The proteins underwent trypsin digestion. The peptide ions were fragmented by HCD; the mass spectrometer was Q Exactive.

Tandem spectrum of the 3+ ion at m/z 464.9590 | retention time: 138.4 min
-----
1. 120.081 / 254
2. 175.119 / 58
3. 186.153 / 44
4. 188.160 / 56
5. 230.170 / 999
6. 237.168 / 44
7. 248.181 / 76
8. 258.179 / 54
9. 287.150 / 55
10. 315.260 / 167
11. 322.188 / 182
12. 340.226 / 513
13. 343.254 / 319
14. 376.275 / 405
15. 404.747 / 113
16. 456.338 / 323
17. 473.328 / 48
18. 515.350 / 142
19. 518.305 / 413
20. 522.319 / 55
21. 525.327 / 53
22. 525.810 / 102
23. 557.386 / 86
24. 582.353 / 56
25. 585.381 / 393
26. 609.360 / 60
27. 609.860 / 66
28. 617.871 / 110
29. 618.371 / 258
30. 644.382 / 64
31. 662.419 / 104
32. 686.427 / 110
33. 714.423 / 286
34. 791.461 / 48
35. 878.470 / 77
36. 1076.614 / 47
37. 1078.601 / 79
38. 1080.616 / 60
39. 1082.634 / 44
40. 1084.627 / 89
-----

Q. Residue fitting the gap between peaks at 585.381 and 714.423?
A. The spacing of 129.042 matches glutamate (E), whose residue mass is 129.043.

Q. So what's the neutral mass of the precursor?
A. Neutral mass = 3 × (m/z − 1.00728) = 1391.855 Da.

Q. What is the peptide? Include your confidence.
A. (+229.16)-ILEEFRK(+229.16)
ID confidence: firm, 99%

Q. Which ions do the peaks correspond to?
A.
120.081	immonium F
230.170	tag ion
258.179	y2-NH3++
315.260	a1
340.226	y3++
343.254	b1
376.275	y1
404.747	y4++
456.338	b2
515.350	y2-NH3
525.810	y6++
557.386	a3
585.381	b3
662.419	y3-NH3
686.427	a4
714.423	b4
791.461	y4-NH3